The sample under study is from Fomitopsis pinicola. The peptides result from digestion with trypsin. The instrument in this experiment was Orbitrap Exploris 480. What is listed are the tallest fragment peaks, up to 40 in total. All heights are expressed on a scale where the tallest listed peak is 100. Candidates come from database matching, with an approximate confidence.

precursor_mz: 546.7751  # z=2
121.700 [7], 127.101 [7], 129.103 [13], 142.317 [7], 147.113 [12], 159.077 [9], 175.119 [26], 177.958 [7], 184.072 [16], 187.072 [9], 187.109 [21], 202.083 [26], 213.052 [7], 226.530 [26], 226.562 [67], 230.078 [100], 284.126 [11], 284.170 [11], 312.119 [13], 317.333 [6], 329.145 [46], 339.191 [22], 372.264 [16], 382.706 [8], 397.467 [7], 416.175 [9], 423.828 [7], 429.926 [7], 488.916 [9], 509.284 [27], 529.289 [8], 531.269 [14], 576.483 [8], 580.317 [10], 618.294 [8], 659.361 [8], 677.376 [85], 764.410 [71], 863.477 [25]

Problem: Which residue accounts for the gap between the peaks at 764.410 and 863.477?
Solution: A difference of 99.067 is observed; it matches valine (V), residue mass 99.068.

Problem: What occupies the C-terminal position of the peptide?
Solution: Lysine (K)

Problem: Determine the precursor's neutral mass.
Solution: 1091.536 Da, i.e. (m/z − 1.00728) × 2.

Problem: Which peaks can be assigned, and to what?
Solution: [(147.113, "y1 +K"), (284.170, "y2 +H"), (509.284, "y5 +GPA"), (580.317, "y6 +A"), (677.376, "y7 +P"), (339.191, "y7^2+"), (764.410, "y8 +S"), (382.706, "y8^2+"), (863.477, "y9 +V"), (230.078, "b2 +ND"), (329.145, "b3 +V"), (416.175, "b4 +S"), (129.103, "y1-H2O"), (213.052, "b2-NH3"), (312.119, "b3-NH3"), (202.083, "a2"), (187.109, "int. VS"), (531.269, "int. PAGPAH")]

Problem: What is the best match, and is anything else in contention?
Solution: NDVSPAGPAHK (99%)

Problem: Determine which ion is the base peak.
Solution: m/z 230.078 corresponds to b2, i.e. the first 2 residues (ND), charge 1+.